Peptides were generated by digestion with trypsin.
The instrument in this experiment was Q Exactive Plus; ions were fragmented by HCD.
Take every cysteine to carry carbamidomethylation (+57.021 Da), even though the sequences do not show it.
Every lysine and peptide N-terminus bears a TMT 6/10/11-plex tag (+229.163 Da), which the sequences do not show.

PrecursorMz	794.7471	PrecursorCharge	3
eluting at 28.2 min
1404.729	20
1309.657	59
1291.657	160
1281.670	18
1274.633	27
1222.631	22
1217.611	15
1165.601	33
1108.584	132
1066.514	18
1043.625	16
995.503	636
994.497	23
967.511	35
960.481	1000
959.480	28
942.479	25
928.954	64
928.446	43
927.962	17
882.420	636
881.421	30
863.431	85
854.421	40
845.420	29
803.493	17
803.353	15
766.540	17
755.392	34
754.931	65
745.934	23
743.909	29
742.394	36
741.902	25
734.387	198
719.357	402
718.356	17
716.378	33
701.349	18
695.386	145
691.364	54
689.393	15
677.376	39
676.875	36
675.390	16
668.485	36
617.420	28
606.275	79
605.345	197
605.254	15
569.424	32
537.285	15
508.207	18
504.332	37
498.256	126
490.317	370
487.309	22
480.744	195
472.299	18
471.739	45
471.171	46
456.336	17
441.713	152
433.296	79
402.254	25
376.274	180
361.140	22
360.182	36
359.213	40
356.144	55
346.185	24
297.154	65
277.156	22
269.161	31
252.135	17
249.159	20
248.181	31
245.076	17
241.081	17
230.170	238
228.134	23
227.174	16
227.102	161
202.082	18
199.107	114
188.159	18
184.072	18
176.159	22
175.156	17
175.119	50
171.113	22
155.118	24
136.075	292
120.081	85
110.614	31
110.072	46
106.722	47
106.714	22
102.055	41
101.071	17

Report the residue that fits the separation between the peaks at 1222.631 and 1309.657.
It works out to 87.026, which fits serine (S) (residue mass 87.032).

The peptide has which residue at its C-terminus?
Lysine (K)

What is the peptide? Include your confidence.
ECSIYLIGGSIPEEDGGK, 99%

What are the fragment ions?
imm E	102.055
imm Y	136.075
internal IG	171.113
internal GGS-H2O	184.072
internal PE-CO	199.107
internal GGS	202.082
internal PE	227.102
internal LI	227.174
internal IGG	228.134
tag ion	230.170
internal ED	245.076
internal IY-CO	249.159
internal IY	277.156
internal PEE	356.144
b1	359.213
y1	376.274
y2	433.296
internal PEED	471.171
y7-H2O^2	471.739
y7^2	480.744
y3	490.317
y8^2	537.285
y4	605.345
b3	606.275
a4	691.364
b4-H2O	701.349
y5-H2O	716.378
b4	719.357
y5	734.387
y13-H2O^2	741.902
y13-NH3^2	742.394
y6-H2O	845.420
a5	854.421
y6	863.431
b5	882.420
y7	960.481
a6	967.511
b6	995.503
b7	1108.584
b8	1165.601
y10	1217.611
b9	1222.631
y11	1274.633
a10	1281.670
b10-H2O	1291.657
b10	1309.657
b11-H2O	1404.729